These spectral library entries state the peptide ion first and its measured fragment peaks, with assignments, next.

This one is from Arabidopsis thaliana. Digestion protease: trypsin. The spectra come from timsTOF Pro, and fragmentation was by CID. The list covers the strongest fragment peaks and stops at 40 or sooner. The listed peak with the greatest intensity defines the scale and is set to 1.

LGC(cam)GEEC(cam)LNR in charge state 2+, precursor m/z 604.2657
```
m/z 1208.623 intensidad 0.22
m/z 1205.706 intensidad 0.27
m/z 1094.449 intensidad 0.19 = y9
m/z 1037.419 intensidad 0.52 = y8
m/z 878.413 intensidad 0.27
m/z 877.389 intensidad 1.00 = y7
m/z 866.466 intensidad 0.10
m/z 842.507 intensidad 0.17
m/z 838.419 intensidad 0.13
m/z 820.370 intensidad 0.46 = y6
m/z 797.474 intensidad 0.17
m/z 797.452 intensidad 0.15
m/z 786.349 intensidad 0.10
m/z 780.461 intensidad 0.14
m/z 771.388 intensidad 0.19
m/z 744.421 intensidad 0.15
m/z 741.397 intensidad 0.10
m/z 740.928 intensidad 0.28
m/z 715.416 intensidad 0.13
m/z 701.347 intensidad 0.13
m/z 691.348 intensidad 0.31
m/z 691.325 intensidad 0.29 = y5
m/z 675.360 intensidad 0.10
m/z 648.880 intensidad 0.11
m/z 628.320 intensidad 0.39
m/z 611.827 intensidad 0.11
m/z 609.295 intensidad 0.10
m/z 598.856 intensidad 0.17
m/z 595.328 intensidad 0.14
m/z 571.662 intensidad 0.15
m/z 562.290 intensidad 0.20
m/z 550.262 intensidad 0.11
m/z 545.772 intensidad 0.12
m/z 523.262 intensidad 0.11
m/z 501.696 intensidad 0.15
m/z 441.120 intensidad 0.11
m/z 408.710 intensidad 0.11
m/z 404.146 intensidad 0.10
m/z 358.145 intensidad 0.12
m/z 330.677 intensidad 0.10
```
Match confidence: almost certain, 99%

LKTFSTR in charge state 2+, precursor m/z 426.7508
```
m/z 741.424 intensidad 0.03
m/z 739.466 intensidad 0.02
m/z 739.430 intensidad 0.05
m/z 739.406 intensidad 0.09
m/z 732.410 intensidad 0.02
m/z 722.406 intensidad 0.04
m/z 721.403 intensidad 0.04 = y6-H2O
m/z 695.347 intensidad 0.02
m/z 685.440 intensidad 0.02
m/z 611.345 intensidad 0.10
m/z 611.323 intensidad 1.00 = y5
m/z 611.296 intensidad 0.06
m/z 594.326 intensidad 0.03
m/z 594.250 intensidad 0.02
m/z 593.331 intensidad 0.03
m/z 593.305 intensidad 0.16 = y5-H2O
m/z 583.366 intensidad 0.03
m/z 579.301 intensidad 0.02
m/z 577.272 intensidad 0.02
m/z 567.293 intensidad 0.10
m/z 550.278 intensidad 0.03
m/z 533.265 intensidad 0.02
m/z 516.278 intensidad 0.02
m/z 511.293 intensidad 0.03
m/z 510.446 intensidad 0.02
m/z 510.274 intensidad 0.24 = y4
m/z 490.308 intensidad 0.03 = b4
m/z 468.254 intensidad 0.03
m/z 445.228 intensidad 0.02
m/z 399.289 intensidad 0.02
m/z 392.212 intensidad 0.03
m/z 370.711 intensidad 0.03
m/z 367.689 intensidad 0.04
m/z 363.203 intensidad 0.03 = y3
m/z 361.696 intensidad 0.03 = y6-NH3++
m/z 346.181 intensidad 0.14
m/z 337.166 intensidad 0.02
m/z 318.148 intensidad 0.03
m/z 299.226 intensidad 0.02
m/z 259.144 intensidad 0.04 = y2-NH3
```
Match confidence: highly likely, 95%